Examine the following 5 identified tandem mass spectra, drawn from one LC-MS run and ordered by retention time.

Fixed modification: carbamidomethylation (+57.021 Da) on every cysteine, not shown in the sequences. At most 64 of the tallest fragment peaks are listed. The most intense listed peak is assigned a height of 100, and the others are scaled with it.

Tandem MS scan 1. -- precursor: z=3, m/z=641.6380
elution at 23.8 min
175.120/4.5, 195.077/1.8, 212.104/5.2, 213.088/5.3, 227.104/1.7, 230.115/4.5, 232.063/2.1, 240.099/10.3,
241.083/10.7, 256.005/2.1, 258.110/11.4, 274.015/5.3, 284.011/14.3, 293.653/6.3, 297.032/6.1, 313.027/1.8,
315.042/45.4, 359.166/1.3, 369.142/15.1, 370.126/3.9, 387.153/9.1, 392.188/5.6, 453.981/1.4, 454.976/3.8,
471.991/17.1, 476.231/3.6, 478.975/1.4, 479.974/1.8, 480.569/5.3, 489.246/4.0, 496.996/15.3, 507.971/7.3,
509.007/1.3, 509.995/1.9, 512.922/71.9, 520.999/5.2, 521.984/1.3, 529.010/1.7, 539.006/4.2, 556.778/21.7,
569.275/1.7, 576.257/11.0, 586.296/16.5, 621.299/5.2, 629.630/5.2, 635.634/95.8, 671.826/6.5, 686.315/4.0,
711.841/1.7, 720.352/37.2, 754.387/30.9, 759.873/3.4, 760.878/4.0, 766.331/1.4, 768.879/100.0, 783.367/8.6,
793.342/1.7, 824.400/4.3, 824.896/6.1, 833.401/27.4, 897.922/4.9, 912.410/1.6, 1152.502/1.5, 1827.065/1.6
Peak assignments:
m/z 175.12: y1
m/z 489.25: y4
m/z 586.30: y5
m/z 293.65: y5++
m/z 754.39: y7
m/z 556.78: y10++
m/z 621.30: y11++
m/z 671.83: y12++
m/z 720.35: y13++
m/z 768.88: y14++
m/z 512.92: y14+++
m/z 833.40: y15++
m/z 897.92: y16++
m/z 258.11: b2
m/z 387.15: b3
m/z 569.28: y5-NH3
m/z 711.84: y13-NH3++
m/z 759.87: y14-H2O++
m/z 824.40: y15-H2O++
m/z 240.10: b2-H2O
m/z 241.08: b2-NH3
m/z 369.14: b3-H2O
m/z 370.13: b3-NH3
m/z 793.34: b7-H2O
m/z 576.26: b10-H2O++
m/z 230.12: a2
m/z 635.63: prec-H2O+++
m/z 213.09: DP internal
m/z 227.10: EP internal
m/z 686.32: PTESRD internal
m/z 824.90: y15-H2O++ M+1
Match: QEEPPTESRDPAPGQER - very strong
Bond coverage: 11 of 16

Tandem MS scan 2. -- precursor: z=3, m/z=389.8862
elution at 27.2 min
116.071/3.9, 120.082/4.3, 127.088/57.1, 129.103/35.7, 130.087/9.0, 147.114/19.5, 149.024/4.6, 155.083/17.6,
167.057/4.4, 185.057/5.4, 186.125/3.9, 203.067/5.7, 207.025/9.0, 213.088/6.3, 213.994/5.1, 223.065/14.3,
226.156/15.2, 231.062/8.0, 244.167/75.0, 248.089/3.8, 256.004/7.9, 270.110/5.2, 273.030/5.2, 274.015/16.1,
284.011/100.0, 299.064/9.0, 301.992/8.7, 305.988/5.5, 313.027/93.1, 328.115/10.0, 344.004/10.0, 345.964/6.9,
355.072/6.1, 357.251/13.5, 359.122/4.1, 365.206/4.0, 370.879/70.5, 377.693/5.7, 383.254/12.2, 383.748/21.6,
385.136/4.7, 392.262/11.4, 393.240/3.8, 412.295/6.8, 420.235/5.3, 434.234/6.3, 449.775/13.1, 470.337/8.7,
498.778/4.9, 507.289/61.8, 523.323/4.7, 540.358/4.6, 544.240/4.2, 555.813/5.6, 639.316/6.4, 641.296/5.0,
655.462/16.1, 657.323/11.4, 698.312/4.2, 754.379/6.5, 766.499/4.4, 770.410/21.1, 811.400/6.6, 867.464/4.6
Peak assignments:
m/z 147.11: y1
m/z 244.17: y2
m/z 357.25: y3
m/z 470.34: y4
m/z 392.26: y7++
m/z 449.78: y8++
m/z 507.29: y9++
m/z 555.81: y10++
m/z 370.88: y10+++
m/z 155.08: b2
m/z 270.11: b3
m/z 385.14: b4
m/z 698.31: b7
m/z 811.40: b8
m/z 129.10: y1-H2O
m/z 130.09: y1-NH3
m/z 226.16: y2-H2O
m/z 383.75: y7-NH3++
m/z 498.78: y9-NH3++
m/z 127.09: a2
m/z 328.12: PDD internal
m/z 359.12: DDQ internal
m/z 412.30: GKIL internal
m/z 641.30: PDDQGK internal
Match: GPDDQGKILPK - very strong
Bond coverage: 8 of 10

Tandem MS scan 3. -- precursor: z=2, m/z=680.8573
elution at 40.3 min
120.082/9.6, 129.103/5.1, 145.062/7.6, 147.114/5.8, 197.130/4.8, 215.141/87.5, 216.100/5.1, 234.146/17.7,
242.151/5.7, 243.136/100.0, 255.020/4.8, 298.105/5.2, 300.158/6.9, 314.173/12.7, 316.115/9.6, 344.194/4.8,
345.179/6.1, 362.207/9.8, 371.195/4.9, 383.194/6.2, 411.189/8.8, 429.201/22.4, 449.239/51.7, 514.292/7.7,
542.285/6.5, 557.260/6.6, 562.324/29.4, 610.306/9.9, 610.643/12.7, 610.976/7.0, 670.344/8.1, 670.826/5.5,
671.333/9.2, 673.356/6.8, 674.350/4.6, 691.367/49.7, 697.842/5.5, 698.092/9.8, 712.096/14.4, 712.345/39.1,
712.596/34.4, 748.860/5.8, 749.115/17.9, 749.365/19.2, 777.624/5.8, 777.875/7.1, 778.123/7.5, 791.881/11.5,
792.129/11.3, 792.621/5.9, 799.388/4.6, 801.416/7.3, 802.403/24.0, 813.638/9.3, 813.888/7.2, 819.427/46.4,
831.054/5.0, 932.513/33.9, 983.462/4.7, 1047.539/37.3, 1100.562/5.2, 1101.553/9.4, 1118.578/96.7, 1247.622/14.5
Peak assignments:
m/z 147.11: y1
m/z 234.15: y2
m/z 362.21: y3
m/z 449.24: y4
m/z 562.32: y5
m/z 691.37: y6
m/z 819.43: y7
m/z 932.51: y8
m/z 1047.54: y9
m/z 1118.58: y10
m/z 1247.62: y11
m/z 243.14: b2
m/z 314.17: b3
m/z 429.20: b4
m/z 542.29: b5
m/z 670.34: b6
m/z 799.39: b7
m/z 129.10: y1-H2O
m/z 344.19: y3-H2O
m/z 345.18: y3-NH3
m/z 673.36: y6-H2O
m/z 801.42: y7-H2O
m/z 802.40: y7-NH3
m/z 1100.56: y10-H2O
m/z 1101.55: y10-NH3
m/z 411.19: b4-H2O
m/z 215.14: a2
m/z 514.29: a5
m/z 216.10: SQ internal
m/z 242.15: LQ internal
m/z 298.11: EAD-H2O internal
m/z 300.16: ADL internal
m/z 316.12: EAD internal
m/z 371.20: LQE internal
Match: LEADLQELSQSK - very strong
Bond coverage: 11 of 11

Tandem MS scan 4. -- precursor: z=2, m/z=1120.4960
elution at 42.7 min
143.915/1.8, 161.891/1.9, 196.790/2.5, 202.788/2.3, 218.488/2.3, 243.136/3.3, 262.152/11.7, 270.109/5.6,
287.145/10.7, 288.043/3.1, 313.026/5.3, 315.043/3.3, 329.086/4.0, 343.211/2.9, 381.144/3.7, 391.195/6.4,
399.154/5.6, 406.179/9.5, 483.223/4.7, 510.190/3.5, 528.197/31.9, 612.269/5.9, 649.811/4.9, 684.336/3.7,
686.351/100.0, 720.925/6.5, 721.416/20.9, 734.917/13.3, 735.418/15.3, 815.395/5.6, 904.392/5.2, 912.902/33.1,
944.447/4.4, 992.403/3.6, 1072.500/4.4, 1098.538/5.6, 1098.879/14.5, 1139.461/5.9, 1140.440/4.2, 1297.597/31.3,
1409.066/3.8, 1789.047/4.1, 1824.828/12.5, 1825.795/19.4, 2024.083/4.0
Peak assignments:
m/z 262.15: y2
m/z 391.20: y3
m/z 686.35: y6
m/z 815.40: y7
m/z 944.45: y8
m/z 1072.50: y9
m/z 912.90: y16++
m/z 287.15: b2
m/z 904.39: y16-NH3++
m/z 243.14: LE internal
m/z 270.11: PGD internal
m/z 399.15: EPGD internal
m/z 483.22: EPQQ internal
m/z 528.20: PGDEE internal
m/z 612.27: PQQEE internal
Match: [+42.0106]-MLEPGDEEPQQEEPPTESR - very strong
Bond coverage: 8 of 18

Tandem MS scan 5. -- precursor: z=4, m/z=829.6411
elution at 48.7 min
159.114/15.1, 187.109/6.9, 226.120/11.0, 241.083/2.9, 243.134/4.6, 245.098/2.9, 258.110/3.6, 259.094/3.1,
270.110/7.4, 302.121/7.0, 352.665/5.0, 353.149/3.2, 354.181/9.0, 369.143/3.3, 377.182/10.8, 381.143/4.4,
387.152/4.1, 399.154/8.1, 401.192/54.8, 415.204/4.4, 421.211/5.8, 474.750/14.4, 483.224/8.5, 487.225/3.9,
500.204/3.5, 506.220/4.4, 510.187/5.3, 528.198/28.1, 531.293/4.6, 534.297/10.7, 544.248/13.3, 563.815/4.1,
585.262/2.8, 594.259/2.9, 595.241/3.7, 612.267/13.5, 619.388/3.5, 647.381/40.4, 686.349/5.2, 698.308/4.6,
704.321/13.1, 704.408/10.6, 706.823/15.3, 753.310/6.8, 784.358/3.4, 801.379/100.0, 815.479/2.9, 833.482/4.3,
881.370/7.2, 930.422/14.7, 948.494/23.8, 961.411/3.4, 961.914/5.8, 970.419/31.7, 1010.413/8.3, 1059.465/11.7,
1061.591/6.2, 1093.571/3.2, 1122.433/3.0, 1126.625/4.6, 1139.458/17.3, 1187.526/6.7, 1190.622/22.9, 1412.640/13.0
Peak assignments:
m/z 377.18: y3
m/z 506.22: y4
m/z 704.32: y6
m/z 352.67: y6++
m/z 801.38: y7
m/z 401.19: y7++
m/z 930.42: y8
m/z 1059.47: y9
m/z 1187.53: y10
m/z 1412.64: y12
m/z 706.82: y12++
m/z 970.42: y17++
m/z 187.11: b2
m/z 833.48: b8
m/z 784.36: y7-NH3
m/z 585.26: y10-H2O++
m/z 698.31: y12-NH3++
m/z 961.41: y17-H2O++
m/z 815.48: b8-H2O
m/z 159.11: a2
m/z 226.12: PQ internal
m/z 241.08: EE-H2O internal
m/z 243.13: EL internal
m/z 245.10: PM[+15.9949] internal
m/z 258.11: QE internal
m/z 259.09: EE internal
m/z 270.11: PGD internal
m/z 302.12: GPM[+15.9949] internal
m/z 354.18: PQQ internal
m/z 369.14: QEE-H2O internal
m/z 387.15: QEE internal
m/z 399.15: EPGD internal
m/z 415.20: IGPM[+15.9949] internal
m/z 421.21: PPPE internal
m/z 483.22: EPQQ internal
m/z 487.23: PM[+15.9949]LE internal
m/z 528.20: PGDEE internal
m/z 534.30: PPPEL internal
m/z 612.27: PQQEE internal
m/z 647.38: PPPELI internal
m/z 961.91: y17-H2O++ M+1
Match: SVPPPELIGPM[+15.9949]LEPGDEEPQQEEPPTESRD - strong
Bond coverage: 11 of 29

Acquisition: The sample was obtained from Homo sapiens. Fragmentation | HCD.